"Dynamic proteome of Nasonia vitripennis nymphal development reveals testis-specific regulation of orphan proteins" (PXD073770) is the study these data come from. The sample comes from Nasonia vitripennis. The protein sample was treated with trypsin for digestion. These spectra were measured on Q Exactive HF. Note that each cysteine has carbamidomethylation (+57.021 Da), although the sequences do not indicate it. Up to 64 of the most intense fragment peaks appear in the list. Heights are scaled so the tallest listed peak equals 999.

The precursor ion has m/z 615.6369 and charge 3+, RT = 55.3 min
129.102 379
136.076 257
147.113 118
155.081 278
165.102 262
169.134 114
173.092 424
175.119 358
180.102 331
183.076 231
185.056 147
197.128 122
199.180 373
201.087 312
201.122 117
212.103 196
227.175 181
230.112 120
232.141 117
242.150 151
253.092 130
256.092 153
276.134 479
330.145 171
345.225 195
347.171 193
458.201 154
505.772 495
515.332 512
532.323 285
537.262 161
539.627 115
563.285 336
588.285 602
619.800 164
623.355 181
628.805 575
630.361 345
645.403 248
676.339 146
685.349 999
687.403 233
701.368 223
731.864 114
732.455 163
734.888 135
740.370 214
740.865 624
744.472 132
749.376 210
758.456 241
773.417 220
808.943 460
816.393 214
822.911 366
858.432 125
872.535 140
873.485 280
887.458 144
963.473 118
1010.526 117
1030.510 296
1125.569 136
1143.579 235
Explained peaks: 175.119 y1; 232.141 y2; 345.225 y3; 515.332 y5; 630.361 y6; 758.456 y7; 873.485 y8; 1010.526 y9; 505.772 y9^2; 1125.569 y10; 563.285 y10^2; 628.805 y11^2; 685.349 y12^2; 749.376 y13^2; 822.911 y14^2; 858.432 y15^2; 201.087 b2; 619.800 y11-H2O^2; 676.339 y12-H2O^2; 740.370 y13-H2O^2; 740.865 y13-NH3^2; 183.076 b2-H2O; 330.145 b3-H2O; 458.201 b4-H2O; 173.092 a2; 199.180 internal-IL-CO; 227.175 internal-IL; 242.150 internal-QL; 253.092 internal-DH; 276.134 internal-FQ; 347.171 internal-AFQ
Hits:
1. EAFQLMDHDKDGILGR [99%]
Mods: none
Elemental formula: C79H125N23O26S
Monoisotopic mass: 1843.8887 Da
Error: +0.1 ppm
Matched intensity: 57%
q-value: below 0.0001
Protein: EF-hand domain-containing protein (100115182, K7IPE2)
Protein positions: 80-95
Species: Nasonia vitripennis
Neutral mass: 1843.889 Da
Stretches of unproven order: G12-I13